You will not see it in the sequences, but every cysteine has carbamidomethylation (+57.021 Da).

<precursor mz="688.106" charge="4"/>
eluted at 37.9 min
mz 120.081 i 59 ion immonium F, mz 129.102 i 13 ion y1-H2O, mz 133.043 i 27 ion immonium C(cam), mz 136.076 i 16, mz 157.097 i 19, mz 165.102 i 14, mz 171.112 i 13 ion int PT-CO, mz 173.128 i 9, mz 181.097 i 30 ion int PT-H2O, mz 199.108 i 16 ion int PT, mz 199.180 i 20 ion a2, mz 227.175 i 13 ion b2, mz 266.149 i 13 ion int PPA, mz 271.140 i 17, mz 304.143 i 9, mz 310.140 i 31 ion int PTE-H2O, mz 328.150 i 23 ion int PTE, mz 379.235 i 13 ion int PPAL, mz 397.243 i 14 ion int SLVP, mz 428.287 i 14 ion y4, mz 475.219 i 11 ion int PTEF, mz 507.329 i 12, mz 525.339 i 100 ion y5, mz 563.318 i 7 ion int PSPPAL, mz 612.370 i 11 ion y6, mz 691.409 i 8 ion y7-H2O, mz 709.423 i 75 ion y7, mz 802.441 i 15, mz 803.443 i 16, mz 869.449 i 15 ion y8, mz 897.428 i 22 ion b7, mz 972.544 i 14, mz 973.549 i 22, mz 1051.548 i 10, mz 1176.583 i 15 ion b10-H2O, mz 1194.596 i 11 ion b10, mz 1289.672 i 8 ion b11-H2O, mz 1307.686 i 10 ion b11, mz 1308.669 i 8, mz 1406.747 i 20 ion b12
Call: LLEPHCFPLSLVPTEFCPSPPALK (confidence 0.90)
PTMs: only the fixed ones | Theoretical neutral mass: 2748.4019 Da | Explained intensity: 77% | Bond coverage: 10 of 23 | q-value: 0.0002 | Protein's organism: Homo sapiens

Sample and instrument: The biological source of the sample is Homo sapiens. Recorded for this sample: material: serum; clinical group: HLA-conferred type 1 diabetes risk; time: time of delivery. For digestion, trypsin was used. Instrument: Q Exactive HF; fragmentation: HCD.